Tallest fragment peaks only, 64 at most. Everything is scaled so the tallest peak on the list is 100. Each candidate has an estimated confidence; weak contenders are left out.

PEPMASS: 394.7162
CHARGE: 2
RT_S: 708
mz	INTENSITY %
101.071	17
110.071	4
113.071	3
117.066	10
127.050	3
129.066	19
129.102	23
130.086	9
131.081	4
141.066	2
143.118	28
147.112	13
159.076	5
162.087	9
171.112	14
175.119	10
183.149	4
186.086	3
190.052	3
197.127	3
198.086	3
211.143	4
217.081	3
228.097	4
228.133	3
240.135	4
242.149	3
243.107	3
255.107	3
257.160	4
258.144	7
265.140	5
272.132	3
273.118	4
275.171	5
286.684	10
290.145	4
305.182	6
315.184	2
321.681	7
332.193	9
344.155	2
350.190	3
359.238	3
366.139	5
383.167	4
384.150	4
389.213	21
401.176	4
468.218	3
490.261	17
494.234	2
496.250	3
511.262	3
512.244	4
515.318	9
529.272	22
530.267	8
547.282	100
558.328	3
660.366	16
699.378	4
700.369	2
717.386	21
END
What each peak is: a2 = 101.071, b2 = 129.066, y1-H2O = 129.102, y1-NH3 = 130.086, int. GT-CO = 131.081, int. GT-H2O = 141.066, int. GL-CO = 143.118, y1 = 147.112, int. GT = 159.076, int. GL = 171.112, int. GQ = 186.086, int. GLG = 228.133, b3 = 242.149, int. GGQ = 243.107, y2-H2O = 257.160, y2-NH3 = 258.144, y6-H2O(2+) = 265.140, int. GTGG = 273.118, y2 = 275.171, y7-H2O(2+) = 321.681, y3 = 332.193, int. TGGQ = 344.155, y8-H2O(2+) = 350.190, y4 = 389.213, y5 = 490.261, b7-H2O = 496.250, y6-H2O = 529.272, y6 = 547.282, y7 = 660.366, y8-H2O = 699.378, y8 = 717.386
Assignment: AGLGTGGQK
Match confidence: 99%
Intensity explained: 73% | Cleavages seen: 8 of 8 | Taxon: Homo sapiens | Precursor neutral mass: 787.418 Da

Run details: Source species: Homo sapiens. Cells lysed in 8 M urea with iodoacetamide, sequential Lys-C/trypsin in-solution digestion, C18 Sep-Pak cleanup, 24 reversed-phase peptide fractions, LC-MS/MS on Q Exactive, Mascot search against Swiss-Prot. The sample: run type: fraction series; strain: MHCC97H; material: cells; health: hepatocellular carcinoma; method: Q Exactive, data-dependent LC-MS/MS. Fragmentation was carried out by HCD.